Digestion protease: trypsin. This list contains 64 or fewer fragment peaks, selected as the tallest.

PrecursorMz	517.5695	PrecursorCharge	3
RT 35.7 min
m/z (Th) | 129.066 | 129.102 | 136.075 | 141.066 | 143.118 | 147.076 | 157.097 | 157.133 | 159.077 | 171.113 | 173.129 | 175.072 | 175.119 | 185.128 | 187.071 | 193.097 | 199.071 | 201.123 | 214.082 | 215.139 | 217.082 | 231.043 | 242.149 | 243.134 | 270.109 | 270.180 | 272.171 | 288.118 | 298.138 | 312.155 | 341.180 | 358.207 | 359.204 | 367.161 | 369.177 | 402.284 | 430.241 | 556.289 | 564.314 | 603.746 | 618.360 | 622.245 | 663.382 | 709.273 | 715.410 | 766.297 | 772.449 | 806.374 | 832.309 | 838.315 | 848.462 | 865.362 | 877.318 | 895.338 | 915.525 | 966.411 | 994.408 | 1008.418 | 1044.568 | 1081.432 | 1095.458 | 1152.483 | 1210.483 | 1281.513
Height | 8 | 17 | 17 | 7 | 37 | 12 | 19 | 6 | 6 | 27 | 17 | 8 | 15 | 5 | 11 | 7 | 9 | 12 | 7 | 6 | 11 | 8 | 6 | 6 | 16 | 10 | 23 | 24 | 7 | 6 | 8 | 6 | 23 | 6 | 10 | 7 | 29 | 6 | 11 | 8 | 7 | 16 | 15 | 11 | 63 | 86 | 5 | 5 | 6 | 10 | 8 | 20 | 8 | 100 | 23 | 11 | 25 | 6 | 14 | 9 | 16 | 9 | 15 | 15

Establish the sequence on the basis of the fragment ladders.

The precursor is at m/z 517.5695, its charge is 3+, and its neutral mass is 1549.687 Da.

y ladder (C-terminus first), start = water + proton (19.018):
y1 175.119: +156.101 = R
y2 272.171: +97.052 = P
y3 359.204: +87.033 = S
y4 430.241: +71.037 = A
y5 838.315: +408.074 = C(+305.07)
y6 895.338: +57.023 = G
y7 994.408: +99.070 = V
y8 1095.458: +101.050 = T
y9 1210.483: +115.025 = D
y10 1281.513: +71.030 = A
The last y ion falls 269.18 short of MH+, which corresponds to a gap, perhaps L/I + R

b-ion ladder, read starting at the N-terminus, from a single proton (1.007):
b(n) 157.097: +156.090 = a gap, perhaps R, or G + V
b(n) 270.180: +113.083 = L/I

Combined: <156.090>LADTVGC(+305.07)ASPR. These steps give only the mass of each gap. L is written for L/I.

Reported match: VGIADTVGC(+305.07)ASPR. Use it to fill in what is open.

156.090: VG, 156.090 by calculation
The peptide's calculated mass is 1549.686 Da.

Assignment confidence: strong
Fragment ions:
175.119: y1
272.171: y2
359.204: y3
430.241: y4
838.315: y5
895.338: y6
994.408: y7
1095.458: y8
1210.483: y9
1281.513: y10
157.097: b2
270.180: b3
129.102: a2
242.149: internal GIA
270.109: internal ADT-H2O
288.118: internal ADT